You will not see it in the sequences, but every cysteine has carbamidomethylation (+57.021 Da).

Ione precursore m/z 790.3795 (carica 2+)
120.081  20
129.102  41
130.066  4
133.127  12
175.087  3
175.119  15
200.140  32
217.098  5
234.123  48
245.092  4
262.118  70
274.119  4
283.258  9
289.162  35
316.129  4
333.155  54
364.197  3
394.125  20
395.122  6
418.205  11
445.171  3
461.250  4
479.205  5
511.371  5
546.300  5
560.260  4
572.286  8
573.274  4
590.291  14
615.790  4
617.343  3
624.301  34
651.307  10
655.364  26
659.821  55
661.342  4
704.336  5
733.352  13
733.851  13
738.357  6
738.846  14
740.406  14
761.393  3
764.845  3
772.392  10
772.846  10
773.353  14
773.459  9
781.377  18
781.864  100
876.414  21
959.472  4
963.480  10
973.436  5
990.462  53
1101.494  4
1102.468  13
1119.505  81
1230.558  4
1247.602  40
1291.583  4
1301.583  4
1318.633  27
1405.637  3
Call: NFAKENSENKENR - very strong
Modified residues: none; Chemical formula: C64H102N22O25; Calculated mass: 1578.7386 Da; Error: +3.7 ppm; Protein: Ubiquitin-associated protein 2 (UBAP2, Q5T6F2); Neutral mass: 1578.744 Da; Residues the ladder does not order: S7-N9
Ions assigned: 175.119 y1, 289.162 y2, 418.205 y3, 546.300 y4, 876.414 y7, 990.462 y8, 1119.505 y9, 560.260 y9++, 1247.602 y10, 624.301 y10++, 1318.633 y11, 659.821 y11++, 733.352 y12++, 262.118 b2, 333.155 b3, 461.250 b4, 590.291 b5, 704.336 b6, 1291.583 b11, 1405.637 b12, 973.436 y8-NH3, 1101.494 y9-H2O, 1102.468 y9-NH3, 1230.558 y10-NH3, 615.790 y10-NH3++, 651.307 y11-NH3++, 245.092 b2-NH3, 316.129 b3-NH3, 572.286 b5-H2O, 573.274 b5-NH3, 773.353 b7-H2O, 234.123 a2, 781.377 p-H2O++, 781.864 p-NH3++, 200.140 int AK, 445.171 int NSEN, 120.081 Imm-F, 733.851 y12++ 13C

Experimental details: Derived from Homo sapiens. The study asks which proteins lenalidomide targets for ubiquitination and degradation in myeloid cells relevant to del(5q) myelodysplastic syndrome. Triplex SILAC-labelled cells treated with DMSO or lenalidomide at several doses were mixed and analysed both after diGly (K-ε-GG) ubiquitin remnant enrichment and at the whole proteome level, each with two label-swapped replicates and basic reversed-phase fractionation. Conditions of this sample: extract: whole proteome; method: triplex SILAC (light/medium/heavy), basic reversed-phase fractionation, Q Exactive; silac mix: light lenalidomide 1 uM, medium lenalidomide 10 uM, heavy DMSO; fraction: 05. The protease here was trypsin. Fragmentation | HCD.